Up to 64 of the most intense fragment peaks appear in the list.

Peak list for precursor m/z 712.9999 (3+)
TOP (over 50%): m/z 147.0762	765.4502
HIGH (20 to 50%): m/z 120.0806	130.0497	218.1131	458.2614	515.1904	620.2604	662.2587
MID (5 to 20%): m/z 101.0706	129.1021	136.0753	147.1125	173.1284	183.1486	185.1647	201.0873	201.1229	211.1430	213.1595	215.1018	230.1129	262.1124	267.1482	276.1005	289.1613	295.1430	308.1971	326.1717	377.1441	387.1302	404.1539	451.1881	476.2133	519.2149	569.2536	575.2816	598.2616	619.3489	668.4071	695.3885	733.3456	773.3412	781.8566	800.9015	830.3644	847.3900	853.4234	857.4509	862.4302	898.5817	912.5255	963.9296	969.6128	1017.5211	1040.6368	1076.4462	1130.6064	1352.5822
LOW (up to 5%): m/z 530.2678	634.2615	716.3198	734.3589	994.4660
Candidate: VDFNVPLDENFNITDDNR 99%
Modified residues: none
Molecular formula: C92H137N25O34
Calculated monoisotopic mass: 2135.9760 Da
Precursor mass error: +0.9 ppm
Share of listed intensity explained: 25%
Cleavages seen: 9 of 17
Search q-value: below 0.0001
Taxon: Bacteroides intestinalis
Observed mass: 2135.978 Da
Stretches of unproven order: V1-D2, F3-N4, P6-N10, N17-R18
Peak assignments: y2 (289.1613) | y4 (519.2149) | y5 (620.2604) | y6 (733.3456) | y7 (847.3900) | y8 (994.4660) | y13^2+ (781.8566) | b2 (215.1018) | b4 (476.2133) | b5 (575.2816) | y6-NH3 (716.3198) | y7-NH3 (830.3644) | y13-NH3^2+ (773.3412) | internal-PLD (326.1717) | internal-DFN (377.1441) | internal-PLDEN (569.2536) | imm(F) (120.0806)

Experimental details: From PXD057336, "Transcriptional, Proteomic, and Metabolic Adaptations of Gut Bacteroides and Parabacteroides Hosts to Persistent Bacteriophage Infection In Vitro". The protease here was trypsin. Instrument = Orbitrap Exploris 480; fragmentation = HCD.